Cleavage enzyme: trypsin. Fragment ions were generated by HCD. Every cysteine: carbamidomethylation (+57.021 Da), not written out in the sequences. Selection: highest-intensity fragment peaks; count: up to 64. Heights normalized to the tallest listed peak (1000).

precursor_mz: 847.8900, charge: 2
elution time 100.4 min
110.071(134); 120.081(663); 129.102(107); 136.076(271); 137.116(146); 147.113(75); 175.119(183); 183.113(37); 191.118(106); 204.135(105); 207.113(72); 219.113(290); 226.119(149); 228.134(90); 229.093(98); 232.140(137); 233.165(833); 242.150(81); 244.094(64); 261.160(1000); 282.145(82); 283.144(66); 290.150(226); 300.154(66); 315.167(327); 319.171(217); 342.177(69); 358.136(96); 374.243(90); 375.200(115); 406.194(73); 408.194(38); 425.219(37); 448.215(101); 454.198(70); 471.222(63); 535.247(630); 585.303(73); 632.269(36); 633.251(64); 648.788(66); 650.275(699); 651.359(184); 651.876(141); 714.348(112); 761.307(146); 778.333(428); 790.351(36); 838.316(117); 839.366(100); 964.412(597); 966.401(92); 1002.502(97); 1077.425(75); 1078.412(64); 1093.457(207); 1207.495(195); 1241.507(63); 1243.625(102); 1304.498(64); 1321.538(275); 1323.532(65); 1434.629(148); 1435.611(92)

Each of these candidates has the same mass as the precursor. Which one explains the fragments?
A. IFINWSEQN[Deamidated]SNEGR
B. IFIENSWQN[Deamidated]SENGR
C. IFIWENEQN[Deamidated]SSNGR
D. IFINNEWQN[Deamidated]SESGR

D, that is, IFINNEWQN[Deamidated]SESGR. b and y ions matched in the spectrum: 7 for A, 6 for B, 6 for C and 14 for D.

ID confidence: 99%
Fragment ions: 261.16 [b(2)] | 233.17 [a(2)] | 650.28 [y(6)] | 120.08 [immonium F] | 535.25 [y(5)] | 964.41 [y(8)] | 778.33 [y(7)] | 1321.54 [y(11)] | 319.17 [y(3)] | 1093.46 [y(9)] | 1207.50 [y(10)] | 175.12 [y(1)] | 1434.63 [y(12)] | 761.31 [y(7)-NH3] | 232.14 [y(2)] | 375.20 [int(FIN)] | 714.35 [b(6)-NH3] | 448.22 [y(4)] | 229.09 [int(NN)] | 358.14 [int(NNE)] | 228.13 [int(IN)] | 374.24 [b(3)] | 585.30 [b(5)-NH3] | 342.18 [int(INN)] | 244.09 [int(NE)] | 633.25 [y(6)-NH3] | 471.22 [int(INNE)] | 632.27 [y(6)-H2O]